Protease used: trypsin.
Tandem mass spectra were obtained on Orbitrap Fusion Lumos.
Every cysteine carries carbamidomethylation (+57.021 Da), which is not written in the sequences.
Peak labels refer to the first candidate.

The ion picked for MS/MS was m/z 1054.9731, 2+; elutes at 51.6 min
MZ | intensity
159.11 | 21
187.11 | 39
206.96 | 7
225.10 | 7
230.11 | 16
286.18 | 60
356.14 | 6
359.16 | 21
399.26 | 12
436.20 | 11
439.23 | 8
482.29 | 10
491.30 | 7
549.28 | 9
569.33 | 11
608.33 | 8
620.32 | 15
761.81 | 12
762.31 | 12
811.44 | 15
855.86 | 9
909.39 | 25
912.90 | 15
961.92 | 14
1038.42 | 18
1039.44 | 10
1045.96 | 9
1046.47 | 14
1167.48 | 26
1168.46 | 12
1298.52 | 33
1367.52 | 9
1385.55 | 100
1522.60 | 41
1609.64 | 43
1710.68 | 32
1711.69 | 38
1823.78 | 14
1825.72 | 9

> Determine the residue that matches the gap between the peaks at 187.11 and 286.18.
Observed difference: 99.07. Matching residue: valine (V). Residue mass: 99.07.

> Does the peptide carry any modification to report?
No, nothing to report.

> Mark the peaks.
y3 436.20 | y4 549.28 | y5 620.32 | y7 909.39 | y8 1038.42 | y9 1167.48 | y10 1298.52 | y11 1385.55 | y12 1522.60 | y12++ 761.81 | y13 1609.64 | y14 1710.68 | y15 1823.78 | y16++ 961.92 | b2 187.11 | b3 286.18 | b4 399.26 | b8 811.44 | y11-H2O 1367.52 | b5-H2O 482.29 | b6-H2O 569.33 | a2 159.11 | precursor-H2O++ 1045.96 | precursor-NH3++ 1046.47 | internal-SH 225.10 | y12++ iso1 762.31 | y14 iso1 1711.69

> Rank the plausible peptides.
SVVLTSHSMEECEALCTR
Certainty: 0.99

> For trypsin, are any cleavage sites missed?
None present.

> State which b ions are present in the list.
b2, b3, b4 and b8.